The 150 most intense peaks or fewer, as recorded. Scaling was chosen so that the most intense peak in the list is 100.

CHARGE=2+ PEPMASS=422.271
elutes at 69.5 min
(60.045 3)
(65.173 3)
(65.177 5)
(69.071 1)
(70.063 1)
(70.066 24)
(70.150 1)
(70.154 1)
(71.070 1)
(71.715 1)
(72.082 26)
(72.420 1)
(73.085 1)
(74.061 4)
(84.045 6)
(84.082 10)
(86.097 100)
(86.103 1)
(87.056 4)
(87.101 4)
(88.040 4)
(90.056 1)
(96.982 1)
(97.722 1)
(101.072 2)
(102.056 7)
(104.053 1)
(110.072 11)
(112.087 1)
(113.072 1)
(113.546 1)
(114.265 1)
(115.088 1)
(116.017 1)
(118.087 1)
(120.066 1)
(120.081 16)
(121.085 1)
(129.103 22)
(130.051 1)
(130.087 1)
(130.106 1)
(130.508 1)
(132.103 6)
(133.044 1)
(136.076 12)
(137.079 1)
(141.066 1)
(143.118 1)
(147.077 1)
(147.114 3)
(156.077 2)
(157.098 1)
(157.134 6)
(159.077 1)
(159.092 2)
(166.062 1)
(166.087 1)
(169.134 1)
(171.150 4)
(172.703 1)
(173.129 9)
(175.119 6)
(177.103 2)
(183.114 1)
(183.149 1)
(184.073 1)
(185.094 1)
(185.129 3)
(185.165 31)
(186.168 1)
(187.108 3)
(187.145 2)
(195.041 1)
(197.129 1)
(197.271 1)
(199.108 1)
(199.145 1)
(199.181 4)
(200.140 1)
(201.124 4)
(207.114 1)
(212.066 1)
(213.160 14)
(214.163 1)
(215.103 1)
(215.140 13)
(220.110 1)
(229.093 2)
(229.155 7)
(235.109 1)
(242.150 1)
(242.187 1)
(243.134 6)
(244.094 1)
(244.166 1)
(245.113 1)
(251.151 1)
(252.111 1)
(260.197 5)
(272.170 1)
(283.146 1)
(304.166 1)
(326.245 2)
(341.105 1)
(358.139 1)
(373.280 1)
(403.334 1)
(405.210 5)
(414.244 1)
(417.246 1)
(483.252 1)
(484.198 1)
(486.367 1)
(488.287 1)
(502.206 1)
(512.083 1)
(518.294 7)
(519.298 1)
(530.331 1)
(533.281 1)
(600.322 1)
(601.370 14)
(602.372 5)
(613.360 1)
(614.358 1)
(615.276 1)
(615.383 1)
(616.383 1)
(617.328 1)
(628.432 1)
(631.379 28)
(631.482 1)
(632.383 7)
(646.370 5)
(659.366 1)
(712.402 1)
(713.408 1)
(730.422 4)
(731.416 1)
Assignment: LVLLTER
Chance of being right: 70%
Other contenders: IVILETR (prob. 10%); another sequence or form (prob. 20%)
Another sequence also explains some of the peaks.
Observed mass: 842.527 Da
Annotation (first sequence): 86.097 is imm L/I, 185.165 is a2, 631.379 is y5, 72.082 is imm V, 213.160 is b2, 215.140 is int(LT), 518.294 is y4, 632.383 is y5 13C, 102.056 is imm E, 175.119 is y1, 84.045 is imm E-H2O, 405.210 is y3, 87.101 is imm L/I 13C, 74.061 is imm T, 187.145 is int(LT-CO), 326.245 is b3, 197.129 is int(LT-H2O), 73.085 is imm V 13C, 519.298 is y4 13C, 304.166 is y2, 614.358 is y5-NH3, 112.087 is imm R-NH3, 214.163 is b2 13C, 186.168 is a2 13C

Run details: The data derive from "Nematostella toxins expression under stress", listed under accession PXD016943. Derived from Nematostella vectensis. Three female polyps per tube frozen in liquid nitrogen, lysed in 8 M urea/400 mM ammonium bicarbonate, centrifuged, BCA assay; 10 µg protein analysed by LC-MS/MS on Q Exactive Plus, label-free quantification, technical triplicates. Experimental condition: material: whole polyps (3 females pooled); strain: North Carolina population; treatment: control (20 °C, normal conditions). Enzymatic digestion was performed using trypsin. Method used for fragmentation: HCD.